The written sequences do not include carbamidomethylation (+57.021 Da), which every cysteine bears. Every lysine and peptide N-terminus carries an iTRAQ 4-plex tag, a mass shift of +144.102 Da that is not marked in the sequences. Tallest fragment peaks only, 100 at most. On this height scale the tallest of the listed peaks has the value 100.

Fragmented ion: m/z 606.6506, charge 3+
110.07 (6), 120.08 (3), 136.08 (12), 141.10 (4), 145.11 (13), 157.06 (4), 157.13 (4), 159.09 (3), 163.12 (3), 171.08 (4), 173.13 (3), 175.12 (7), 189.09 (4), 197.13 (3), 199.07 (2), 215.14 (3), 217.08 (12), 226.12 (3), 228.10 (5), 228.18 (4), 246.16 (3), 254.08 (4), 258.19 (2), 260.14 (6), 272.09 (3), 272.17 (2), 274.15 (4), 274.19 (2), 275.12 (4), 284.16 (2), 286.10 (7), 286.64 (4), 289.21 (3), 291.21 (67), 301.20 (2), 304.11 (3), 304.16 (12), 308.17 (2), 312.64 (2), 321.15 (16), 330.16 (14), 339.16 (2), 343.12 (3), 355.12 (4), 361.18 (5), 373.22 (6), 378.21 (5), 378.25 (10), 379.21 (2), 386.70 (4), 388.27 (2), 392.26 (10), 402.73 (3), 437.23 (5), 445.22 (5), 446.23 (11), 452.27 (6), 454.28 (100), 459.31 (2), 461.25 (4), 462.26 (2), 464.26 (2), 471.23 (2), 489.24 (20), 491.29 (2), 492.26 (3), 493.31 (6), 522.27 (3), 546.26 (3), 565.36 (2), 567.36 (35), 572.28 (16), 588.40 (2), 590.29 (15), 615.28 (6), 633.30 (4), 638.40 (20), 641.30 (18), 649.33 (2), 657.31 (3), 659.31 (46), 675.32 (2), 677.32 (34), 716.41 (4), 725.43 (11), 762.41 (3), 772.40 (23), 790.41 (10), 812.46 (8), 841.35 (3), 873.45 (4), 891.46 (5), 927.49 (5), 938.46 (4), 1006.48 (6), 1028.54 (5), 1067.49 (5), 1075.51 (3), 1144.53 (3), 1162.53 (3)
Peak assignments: {"y(1)": 291.21, "y(2)": 454.28, "y(3)": 567.36, "y(4)": 638.40, "y(5)": 725.43, "y(6)": 812.46, "y(7)": 927.49, "y(8)": 1028.54, "b(1)": 260.14, "b(2)": 361.18, "b(3)": 489.24, "b(4)": 590.29, "b(5)": 677.32, "b(6)": 790.41, "b(7)": 891.46, "b(8)": 1006.48, "y(1)-17": 274.19, "b(3)-18": 471.23, "b(4)-18": 572.28, "b(5)-18": 659.31, "b(6)-18": 772.40, "b(7)-18": 873.45, "b(9)-18": 1075.51, "b(10)-18": 1162.53, "a(3)": 461.25, "a(5)": 649.33, "a(6)": 762.41, "TS-18 internal": 171.08, "TS internal": 189.09, "IT-18 internal": 197.13, "TD-18 internal": 199.07, "IT internal": 215.14, "TD internal": 217.08, "TDS-18 internal": 286.10, "TDS internal": 304.11, "immonium Y": 136.08, "cleaved tag": 145.11}
Suggested sequence: DTQTSITDSSAIYK
ID confidence: firm
Formula: C72[13C]6H128N18[15N]2O29; Precursor error: +0.1 ppm; Explained intensity: 65%; Bonds covered: 13 of 13; Taxon: Mus musculus; Precursor neutral mass: 1816.930 Da

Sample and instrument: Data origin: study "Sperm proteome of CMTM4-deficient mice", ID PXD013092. Sample: Mus musculus. Experimental condition: material: sperm; itraq mix: Cmtm4 knockout and wild type. Enzymatic digestion was performed using trypsin. The data come from Q Exactive.